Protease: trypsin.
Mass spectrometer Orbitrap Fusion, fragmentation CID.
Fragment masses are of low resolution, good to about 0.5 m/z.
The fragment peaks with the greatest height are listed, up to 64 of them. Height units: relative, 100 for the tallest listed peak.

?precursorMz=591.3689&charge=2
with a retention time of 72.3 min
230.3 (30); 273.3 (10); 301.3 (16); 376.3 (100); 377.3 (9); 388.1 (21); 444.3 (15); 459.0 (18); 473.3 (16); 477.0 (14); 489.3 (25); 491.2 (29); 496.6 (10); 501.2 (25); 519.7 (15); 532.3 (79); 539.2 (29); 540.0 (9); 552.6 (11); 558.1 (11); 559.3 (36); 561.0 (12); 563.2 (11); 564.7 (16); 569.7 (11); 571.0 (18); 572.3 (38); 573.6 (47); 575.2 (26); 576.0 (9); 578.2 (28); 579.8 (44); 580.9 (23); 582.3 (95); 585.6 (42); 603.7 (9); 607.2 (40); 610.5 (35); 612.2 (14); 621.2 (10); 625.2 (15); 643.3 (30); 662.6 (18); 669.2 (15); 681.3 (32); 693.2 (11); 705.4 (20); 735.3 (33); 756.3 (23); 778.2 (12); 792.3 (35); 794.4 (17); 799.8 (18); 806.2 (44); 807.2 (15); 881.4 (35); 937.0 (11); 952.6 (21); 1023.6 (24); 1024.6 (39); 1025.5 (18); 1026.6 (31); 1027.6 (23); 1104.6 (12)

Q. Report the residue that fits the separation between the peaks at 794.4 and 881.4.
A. A gap of 87.0 fits serine (S), residue mass 87.0.

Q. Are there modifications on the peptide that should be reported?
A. Yes, the peptide has a TMT 6/10/11-plex tag on the N-terminus and a TMT 6/10/11-plex tag on K7.

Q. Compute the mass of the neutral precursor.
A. 1180.723 Da, calculated as (m/z − 1.00728) × 2.

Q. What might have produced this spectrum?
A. {"(+229.16)-ASLAAYK(+229.16)": "99%"}

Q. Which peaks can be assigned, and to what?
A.
273.3  a1
301.3  b1
376.3  y1
377.3  y1 M+1
388.1  b2
473.3  a3
501.2  b3
539.2  y2
540.0  y2 M+1
572.3  b4
582.3  prec-H2O 2+
610.5  y3
643.3  b5
681.3  y4
794.4  y5
806.2  b6
807.2  b6 M+1
881.4  y6

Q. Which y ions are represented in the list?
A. y1, y2, y3, y4, y5 and y6.